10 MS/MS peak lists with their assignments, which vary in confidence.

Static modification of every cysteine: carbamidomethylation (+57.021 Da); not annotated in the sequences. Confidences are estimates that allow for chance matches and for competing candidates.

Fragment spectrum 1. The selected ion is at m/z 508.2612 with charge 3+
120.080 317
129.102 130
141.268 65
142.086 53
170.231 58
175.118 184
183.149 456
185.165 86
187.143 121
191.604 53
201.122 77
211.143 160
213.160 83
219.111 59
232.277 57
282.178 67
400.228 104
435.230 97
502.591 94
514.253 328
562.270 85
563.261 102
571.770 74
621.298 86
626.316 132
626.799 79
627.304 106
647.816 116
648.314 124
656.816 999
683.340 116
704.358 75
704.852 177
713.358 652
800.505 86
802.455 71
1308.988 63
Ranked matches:
#1 PLAVDLLHPEPQR with a calcium ion in place of two protons (+37.947 Da); the site is not settled (prob. 90%)
Fragment ions: 175.12 [y1], 183.15 [a2], 211.14 [b2], 282.18 [b3], 400.23 [y3], 514.25 [y8++], 562.27 [b10++], 571.77 [y9++], 621.30 [y10++], 647.82 [y11-H2O++], 648.31 [y11-H2O++ isotope], 656.82 [y11++], 704.36 [y12-H2O++], 713.36 [y12++]

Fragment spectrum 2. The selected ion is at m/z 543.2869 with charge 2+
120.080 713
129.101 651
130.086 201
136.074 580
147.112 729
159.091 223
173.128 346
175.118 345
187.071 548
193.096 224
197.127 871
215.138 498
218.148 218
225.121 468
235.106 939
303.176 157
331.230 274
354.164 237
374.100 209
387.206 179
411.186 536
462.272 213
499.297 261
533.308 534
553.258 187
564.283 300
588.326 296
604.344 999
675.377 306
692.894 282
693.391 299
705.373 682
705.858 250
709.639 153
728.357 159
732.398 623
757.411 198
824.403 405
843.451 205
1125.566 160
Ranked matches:
#1 (pyro)-ELEGAAAMLAK (prob. 75%)
Fragment ions: 129.10 [y1-H2O], 130.09 [y1-NH3], 147.11 [y1], 187.07 [internal EG], 197.13 [a2], 218.15 [y2], 225.12 [b2], 331.23 [y3], 354.16 [b3], 387.21 [internal AAML], 411.19 [b4], 462.27 [y4], 533.31 [y5], 553.26 [b6], 604.34 [y6], 675.38 [y7], 732.40 [y8]

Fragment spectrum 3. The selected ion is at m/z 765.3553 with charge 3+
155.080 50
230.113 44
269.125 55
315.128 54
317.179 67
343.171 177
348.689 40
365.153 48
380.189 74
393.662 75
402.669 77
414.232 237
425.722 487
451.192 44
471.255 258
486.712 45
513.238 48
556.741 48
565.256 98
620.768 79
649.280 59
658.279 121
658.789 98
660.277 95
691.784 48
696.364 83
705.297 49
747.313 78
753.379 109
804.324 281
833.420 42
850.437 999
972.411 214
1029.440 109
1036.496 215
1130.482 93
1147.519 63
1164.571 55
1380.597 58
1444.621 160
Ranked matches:
#1 RGEP(ox)GM(ox)SGPAGTQGEPGPQGPP(ox)GK (prob. 75%)
Fragment ions: 155.08 [internal GP], 230.11 [internal TQ], 315.13 [internal QGE], 317.18 [y3], 343.17 [b3], 348.69 [y7++], 365.15 [b7-H2O++], 380.19 [internal PGPQ], 393.66 [b8-H2O++], 402.67 [b8++], 414.23 [y4], 425.72 [y9++], 451.19 [b9++], 471.26 [y5], 486.71 [b10++], 513.24 [b5], 556.74 [b12-H2O++], 620.77 [b13-H2O++], 649.28 [b14-H2O++], 658.28 [b14++], 660.28 [b6], 696.36 [y7], 747.31 [b7], 753.38 [y8], 804.32 [b8], 833.42 [y9-NH3], 850.44 [y9], 972.41 [b10], 1029.44 [b11], 1036.50 [y11], 1130.48 [b12], 1147.52 [y12-NH3], 1164.57 [y12], 1380.60 [b15-CH4SO], 1444.62 [b15]

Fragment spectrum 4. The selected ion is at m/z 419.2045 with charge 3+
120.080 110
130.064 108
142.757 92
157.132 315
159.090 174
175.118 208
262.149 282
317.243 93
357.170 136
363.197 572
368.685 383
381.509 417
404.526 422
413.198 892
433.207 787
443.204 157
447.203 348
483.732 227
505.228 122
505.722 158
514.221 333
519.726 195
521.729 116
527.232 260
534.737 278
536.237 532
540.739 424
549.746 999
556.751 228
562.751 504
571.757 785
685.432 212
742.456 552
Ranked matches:
#1 LAWELLETSR with a calcium ion in place of two protons (+37.947 Da); the site is not settled (prob. 90%)
Fragment ions: 157.13 [a2], 159.09 [immonium W], 175.12 [y1], 262.15 [y2], 363.20 [y3], 381.51 [y9+++], 413.20 [precursor-H2O+++], 443.20 [y7++], 527.23 [y8-H2O++], 536.24 [y8++], 562.75 [y9-H2O++], 571.76 [y9++]

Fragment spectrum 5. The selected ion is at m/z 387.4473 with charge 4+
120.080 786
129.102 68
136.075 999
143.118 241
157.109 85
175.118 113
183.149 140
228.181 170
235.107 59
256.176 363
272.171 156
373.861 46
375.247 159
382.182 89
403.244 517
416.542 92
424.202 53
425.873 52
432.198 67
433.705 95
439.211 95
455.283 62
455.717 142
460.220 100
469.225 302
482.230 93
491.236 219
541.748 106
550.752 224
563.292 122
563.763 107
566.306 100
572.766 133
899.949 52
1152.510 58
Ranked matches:
#1 RVFYASVLTAEPR, carrying a calcium ion in place of two protons (+37.947 Da) at an undetermined site (prob. 90%)
Fragment ions: 120.08 [b2-NH3++], 136.08 [immonium Y], 157.11 [y1-H2O], 175.12 [y1], 228.18 [a2], 235.11 [internal YA], 256.18 [b2], 272.17 [y2], 375.25 [a3], 403.24 [b3], 455.72 [y8++], 482.23 [y9-H2O++], 491.24 [y9++], 563.76 [y10-H2O++], 566.31 [b4], 572.77 [y10++]

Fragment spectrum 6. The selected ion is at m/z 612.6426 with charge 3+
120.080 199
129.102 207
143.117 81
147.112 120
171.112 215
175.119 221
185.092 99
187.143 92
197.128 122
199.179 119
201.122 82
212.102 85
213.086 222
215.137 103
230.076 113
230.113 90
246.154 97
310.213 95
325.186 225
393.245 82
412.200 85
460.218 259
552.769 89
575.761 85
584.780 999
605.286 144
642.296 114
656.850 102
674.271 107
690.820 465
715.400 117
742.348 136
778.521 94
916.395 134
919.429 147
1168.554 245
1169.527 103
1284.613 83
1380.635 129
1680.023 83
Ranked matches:
#1 LGATLPDPS(fo)TLHTEEAR (prob. 55%)
#2 LGATLPDPST(fo)LHTEEAR (prob. 30%)
Fragment ions (first sequence): 143.12 [a2], 171.11 [b2], 175.12 [y1], 185.09 [internal PD-CO], 187.14 [internal TL-CO], 197.13 [internal TL-H2O], 212.10 [internal GAT-H2O], 213.09 [internal PD], 215.14 [internal TL], 230.11 [internal GAT], 246.15 [y2], 325.19 [b4-H2O], 584.78 [y10++], 605.29 [y5], 642.30 [y11++], 690.82 [y12++], 742.35 [y6], 1168.55 [y10], 1380.64 [y12]

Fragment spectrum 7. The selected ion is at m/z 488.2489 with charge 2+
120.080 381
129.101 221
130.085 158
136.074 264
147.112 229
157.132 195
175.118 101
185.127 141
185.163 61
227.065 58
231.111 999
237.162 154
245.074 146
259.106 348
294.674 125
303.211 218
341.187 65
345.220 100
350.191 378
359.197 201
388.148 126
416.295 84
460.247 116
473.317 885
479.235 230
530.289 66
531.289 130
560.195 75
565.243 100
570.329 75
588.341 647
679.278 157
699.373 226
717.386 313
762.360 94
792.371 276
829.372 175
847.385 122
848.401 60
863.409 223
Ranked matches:
#1 (pyro)-EFEDGIRK (prob. 75%)
Fragment ions: 120.08 [immonium F], 129.10 [y1-H2O], 130.09 [y1-NH3], 147.11 [y1], 227.07 [internal ED-H2O], 231.11 [a2], 237.16 [y4++], 245.07 [internal ED], 259.11 [b2], 294.67 [y5++], 303.21 [y2], 350.19 [y6-H2O++], 359.20 [y6++], 388.15 [b3], 416.30 [y3], 473.32 [y4], 479.24 [precursor-H2O++], 560.20 [b5], 570.33 [y5-H2O], 588.34 [y5], 699.37 [y6-H2O], 717.39 [y6], 829.37 [b7]

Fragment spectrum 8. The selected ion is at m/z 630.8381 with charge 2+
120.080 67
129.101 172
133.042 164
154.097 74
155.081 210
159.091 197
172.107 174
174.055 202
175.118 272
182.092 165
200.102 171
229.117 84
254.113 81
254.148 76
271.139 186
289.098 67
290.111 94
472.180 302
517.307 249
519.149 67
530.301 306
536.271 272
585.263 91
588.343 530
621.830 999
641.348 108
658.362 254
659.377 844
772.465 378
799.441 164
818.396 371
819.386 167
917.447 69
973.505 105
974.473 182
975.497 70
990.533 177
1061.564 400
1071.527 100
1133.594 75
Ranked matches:
#1 QAAW(diox)LAAGSVVR (prob. 90%)
Chemical formula: C55H89N17O17 | Precursor mass error: -0.5 ppm | Share of listed intensity explained: 62% | Cleavages seen: 7 of 11
Fragment ions: 159.09 [immonium W], 172.11 [a2], 175.12 [y1], 182.09 [b2-H2O], 200.10 [b2], 254.11 [b3-NH3], 271.14 [b3], 290.11 [internal AW(diox)], 472.18 [b4-NH3], 517.31 [y5], 585.26 [b5-NH3], 588.34 [y6], 621.83 [precursor-H2O++], 659.38 [y7], 772.47 [y8], 973.51 [y9-NH3], 990.53 [y9], 1061.56 [y10]

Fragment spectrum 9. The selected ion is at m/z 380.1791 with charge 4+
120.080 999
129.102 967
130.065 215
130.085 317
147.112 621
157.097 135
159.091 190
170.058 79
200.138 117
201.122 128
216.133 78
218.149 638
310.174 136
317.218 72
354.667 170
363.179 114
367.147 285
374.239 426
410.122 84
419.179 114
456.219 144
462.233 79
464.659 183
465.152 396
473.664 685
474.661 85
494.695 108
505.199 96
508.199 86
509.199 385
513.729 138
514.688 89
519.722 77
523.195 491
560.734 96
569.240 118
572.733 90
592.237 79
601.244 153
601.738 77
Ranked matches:
#1 KSFEDWDVVGVAK and a calcium ion in place of two protons (+37.947 Da), position not fixed by the fragments (prob. 90%)
Fragment ions: 120.08 [immonium F], 129.10 [y1-H2O], 130.09 [y1-NH3], 147.11 [y1], 157.10 [internal VG], 159.09 [immonium W], 200.14 [y2-H2O], 201.12 [y2-NH3], 216.13 [b2], 218.15 [y2], 317.22 [y3], 354.67 [y7-NH3++], 363.18 [y7++], 374.24 [y4], 456.22 [y8++], 464.66 [b7-H2O++], 465.15 [b7-NH3++], 473.66 [b7++], 513.73 [y9++], 514.69 [b8-NH3++], 523.20 [b8++], 569.24 [y10-H2O++], 572.73 [b9++], 592.24 [b10-H2O++], 601.24 [b10++]

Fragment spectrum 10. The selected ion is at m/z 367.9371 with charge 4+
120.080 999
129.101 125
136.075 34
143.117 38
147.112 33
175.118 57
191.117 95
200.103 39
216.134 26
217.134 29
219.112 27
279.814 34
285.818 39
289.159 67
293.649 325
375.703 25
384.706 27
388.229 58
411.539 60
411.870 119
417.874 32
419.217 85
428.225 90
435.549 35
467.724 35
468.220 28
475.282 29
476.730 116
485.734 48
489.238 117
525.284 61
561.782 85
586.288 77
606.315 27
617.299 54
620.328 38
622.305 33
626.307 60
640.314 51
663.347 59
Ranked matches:
#1 FAQGLDS(-h2o)KDHVNR (prob. 45%)
#2 FAQGLD(-h2o)SKDHVNR (prob. 35%)
#3 FAQGLDSKD(-h2o)HVNR (prob. 5%)
Fragment ions (first sequence): 120.08 [immonium F], 175.12 [y1], 191.12 [a2], 200.10 [internal AQ], 219.11 [b2], 279.81 [y7+++], 289.16 [y2], 375.70 [y6-H2O++], 384.71 [y6++], 388.23 [y3], 419.22 [y7++], 467.72 [y8-H2O++], 468.22 [y8-NH3++], 476.73 [y8++], 525.28 [y4], 561.78 [y10++], 617.30 [y11-NH3++], 622.31 [y5-H2O], 640.31 [y5]

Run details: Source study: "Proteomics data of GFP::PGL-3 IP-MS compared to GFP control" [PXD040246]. The sample was obtained from Caenorhabditis elegans. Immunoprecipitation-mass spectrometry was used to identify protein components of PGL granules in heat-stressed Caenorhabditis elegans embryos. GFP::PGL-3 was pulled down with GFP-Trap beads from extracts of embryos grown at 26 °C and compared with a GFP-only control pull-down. The sample: material: embryos; treatment: heat stress (26 °C); extract: GFP-Trap immunoprecipitation. The proteins had been digested by trypsin. The fragmentation method was HCD, and the measurements were made on Orbitrap Exploris 480.